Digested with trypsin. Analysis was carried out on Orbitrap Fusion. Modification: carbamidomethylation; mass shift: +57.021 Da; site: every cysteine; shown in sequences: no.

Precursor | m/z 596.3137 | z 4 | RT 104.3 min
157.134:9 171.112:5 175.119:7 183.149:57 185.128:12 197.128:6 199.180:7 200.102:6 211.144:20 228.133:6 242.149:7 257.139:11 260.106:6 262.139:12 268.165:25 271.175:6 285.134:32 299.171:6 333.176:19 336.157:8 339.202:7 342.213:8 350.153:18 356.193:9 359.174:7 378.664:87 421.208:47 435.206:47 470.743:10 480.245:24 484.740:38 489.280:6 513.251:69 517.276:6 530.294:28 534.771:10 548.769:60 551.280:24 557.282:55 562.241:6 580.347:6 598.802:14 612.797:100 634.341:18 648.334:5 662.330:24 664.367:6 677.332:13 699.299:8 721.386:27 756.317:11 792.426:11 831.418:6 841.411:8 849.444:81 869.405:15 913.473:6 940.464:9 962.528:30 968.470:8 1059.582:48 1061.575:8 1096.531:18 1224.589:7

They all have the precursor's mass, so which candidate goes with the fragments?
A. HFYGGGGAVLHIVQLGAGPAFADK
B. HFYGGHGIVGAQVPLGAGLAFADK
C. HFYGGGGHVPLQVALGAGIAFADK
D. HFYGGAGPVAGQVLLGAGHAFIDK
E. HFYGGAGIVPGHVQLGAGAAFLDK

Final answer: B, HFYGGHGIVGAQVPLGAGLAFADK.

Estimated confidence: 99%
What each peak is:
612.80: b12(2+)
378.66: b7(2+)
849.44: y9
513.25: b10(2+)
548.77: b11(2+)
183.15: internal PL-CO
1059.58: y11
435.21: b8(2+)
484.74: b9(2+)
285.13: b2
962.53: y10
530.29: y11(2+)
721.39: y7
268.17: internal PLG
662.33: b13(2+)
480.25: y4
551.28: y5
211.14: internal PL
333.18: y3
1096.53: b11
350.15: b6(2+)
869.41: b8
262.14: y2
185.13: internal LA
257.14: a2
756.32: b7
792.43: y8
157.13: internal LA-CO
356.19: internal VGAQ
968.47: b9
699.30: b6
841.41: a8
242.15: internal LGA
1224.59: b12
339.20: internal PLGA
197.13: internal VP
299.17: internal AQV
664.37: y6
228.13: internal QV
200.10: internal AQ
562.24: b5
171.11: internal GI